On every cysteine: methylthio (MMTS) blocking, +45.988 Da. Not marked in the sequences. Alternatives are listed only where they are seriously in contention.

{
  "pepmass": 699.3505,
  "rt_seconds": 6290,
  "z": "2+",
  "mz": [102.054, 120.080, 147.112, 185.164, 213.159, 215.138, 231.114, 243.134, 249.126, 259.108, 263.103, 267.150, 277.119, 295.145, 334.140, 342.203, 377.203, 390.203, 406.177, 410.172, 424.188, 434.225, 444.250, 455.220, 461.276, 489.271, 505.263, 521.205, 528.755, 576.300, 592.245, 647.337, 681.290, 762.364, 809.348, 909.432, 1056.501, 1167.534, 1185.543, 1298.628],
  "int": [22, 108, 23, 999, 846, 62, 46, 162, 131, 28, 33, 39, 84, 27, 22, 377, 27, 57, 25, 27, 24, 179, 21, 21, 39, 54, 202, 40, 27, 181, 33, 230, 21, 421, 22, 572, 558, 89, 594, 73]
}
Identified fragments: 147.11 [y(1)], 377.20 [y(3)], 434.23 [y(4)], 505.26 [y(5)], 576.30 [y(6)], 647.34 [y(7)], 762.36 [y(8)], 909.43 [y(9)], 455.22 [y(9)^2+], 1056.50 [y(10)], 528.76 [y(10)^2+], 1185.54 [y(11)], 1298.63 [y(12)], 213.16 [b(2)], 342.20 [b(3)], 489.27 [b(4)], 1167.53 [y(11)-18], 185.16 [a(2)], 461.28 [a(4)], 215.14 [LE-28 internal], 243.13 [LE internal], 249.13 [EF-28 internal], 259.11 [EF-18 internal], 263.10 [FD internal], 267.15 [FF-28 internal], 277.12 [EF internal], 295.15 [FF internal], 334.14 [FDA internal], 390.20 [LEF internal], 406.18 [EFF-18 internal], 410.17 [FFD internal], 424.19 [EFF internal], 102.05 [imm E], 120.08 [imm F]
Best candidate: VLEFFDAAAGETK, probability 99%
Modified residues: none | Elemental formula: C64H96N14O21 | Precursor error: -0.7 ppm | Share of listed intensity explained: 97% | Protein match: F-BAR domain-containing protein (HPBE_LOCUS9834, A0A3P7ZEG5) | Taxon: Heligmosomoides polygyrus | Stretches of unproven order: E11-T12

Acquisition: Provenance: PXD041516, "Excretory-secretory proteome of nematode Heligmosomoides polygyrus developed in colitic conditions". The sample was prepared from Heligmosomoides polygyrus bakeri. The sample: material: excretory-secretory products; time: L4 stage (6 days post infection). The peptides come from proteins digested with trypsin. The data come from LTQ Orbitrap Elite.